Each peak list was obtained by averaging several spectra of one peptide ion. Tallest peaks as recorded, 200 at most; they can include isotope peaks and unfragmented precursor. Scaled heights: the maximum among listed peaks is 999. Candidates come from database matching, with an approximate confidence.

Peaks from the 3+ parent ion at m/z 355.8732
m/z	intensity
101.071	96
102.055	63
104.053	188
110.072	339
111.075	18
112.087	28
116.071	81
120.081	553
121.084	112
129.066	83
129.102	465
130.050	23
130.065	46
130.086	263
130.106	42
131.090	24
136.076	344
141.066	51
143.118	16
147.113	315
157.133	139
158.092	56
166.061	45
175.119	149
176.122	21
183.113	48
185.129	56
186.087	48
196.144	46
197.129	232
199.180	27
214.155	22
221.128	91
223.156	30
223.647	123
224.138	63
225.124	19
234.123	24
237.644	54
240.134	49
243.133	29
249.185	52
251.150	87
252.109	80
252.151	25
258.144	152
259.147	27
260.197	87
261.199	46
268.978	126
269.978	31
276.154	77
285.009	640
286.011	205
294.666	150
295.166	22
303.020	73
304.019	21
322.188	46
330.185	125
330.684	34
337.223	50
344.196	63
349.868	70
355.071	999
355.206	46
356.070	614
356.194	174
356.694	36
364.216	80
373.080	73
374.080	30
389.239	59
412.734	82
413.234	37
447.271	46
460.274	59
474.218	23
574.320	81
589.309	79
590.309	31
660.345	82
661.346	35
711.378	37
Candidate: QLLHNALEK (confident)
Modified residues: none
Molecular formula: C47H80N14O14
Monoisotopic mass: 1064.5978 Da
From protein: Putative gluconeogenesis factor (ybhK, P75767)
Ion assignments:
  101.071 a1
  102.055 imm. E
  110.072 imm. H
  111.075 imm. H isotope
  129.102 y1-H2O
  130.086 y1-NH3
  131.090 y1-NH3 isotope
  147.113 y1
  214.155 a2
  224.138 b2-H2O
  225.124 b2-NH3
  237.644 b4-H2O(2+)
  258.144 y2-H2O
  259.147 y2-H2O isotope
  276.154 y2
  294.666 b5-H2O(2+)
  295.166 b5-H2O(2+) isotope
  330.185 b6-H2O(2+)
  330.684 b6-H2O(2+) isotope
  337.223 b3-H2O
  349.868 prec-H2O(3+)
  389.239 y3
  412.734 y7(2+)
  413.234 y7(2+) isotope
  460.274 y4
  574.320 y5
  589.309 b5-NH3
  590.309 b5-NH3 isotope
  660.345 b6-NH3
  661.346 b6-NH3 isotope
  711.378 y6

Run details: Material from Escherichia coli was analysed. Fragmentation was carried out by HCD.